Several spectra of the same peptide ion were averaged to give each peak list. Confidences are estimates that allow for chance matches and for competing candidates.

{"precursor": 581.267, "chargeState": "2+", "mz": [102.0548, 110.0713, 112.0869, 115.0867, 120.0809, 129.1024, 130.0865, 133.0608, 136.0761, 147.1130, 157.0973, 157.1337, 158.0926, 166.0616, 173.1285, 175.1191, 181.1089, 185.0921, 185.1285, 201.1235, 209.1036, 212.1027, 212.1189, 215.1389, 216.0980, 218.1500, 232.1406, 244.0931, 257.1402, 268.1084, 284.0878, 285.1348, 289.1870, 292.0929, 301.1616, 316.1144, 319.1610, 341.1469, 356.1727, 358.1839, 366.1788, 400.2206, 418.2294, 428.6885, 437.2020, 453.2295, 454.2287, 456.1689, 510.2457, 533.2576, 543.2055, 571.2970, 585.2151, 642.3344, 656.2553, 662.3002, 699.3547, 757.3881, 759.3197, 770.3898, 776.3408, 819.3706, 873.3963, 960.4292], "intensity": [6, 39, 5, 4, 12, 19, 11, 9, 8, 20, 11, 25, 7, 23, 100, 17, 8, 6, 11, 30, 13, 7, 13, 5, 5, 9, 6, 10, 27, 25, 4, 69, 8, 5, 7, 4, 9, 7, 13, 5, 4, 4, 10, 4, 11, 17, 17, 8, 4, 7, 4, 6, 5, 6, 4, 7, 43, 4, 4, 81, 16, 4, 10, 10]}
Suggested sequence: SISPN[Deamidated]EDEAAK
P(correct): 0.99
Chemical formula: C47H76N12O22; Intensity explained: 27%; Bond coverage: 7 of 10; Protein: Uncharacterized protein YpfJ (ypfJ, P64429); Residues: 71-81; Taxon: Escherichia coli
Annotation: immonium E = 102.0548; y1-H2O = 129.1024; y1-NH3 = 130.0865; y1 = 147.1130; a2 = 173.1285; b2 = 201.1235; y2 = 218.1500; y3 = 289.1870; int(DEA) = 316.1144; y4-H2O = 400.2206; y4 = 418.2294; y8-H2O^2 = 428.6885; y5 = 533.2576; y6 = 662.3002; y7-H2O = 759.3197

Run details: Organism: Escherichia coli. Acquired with HCD fragmentation.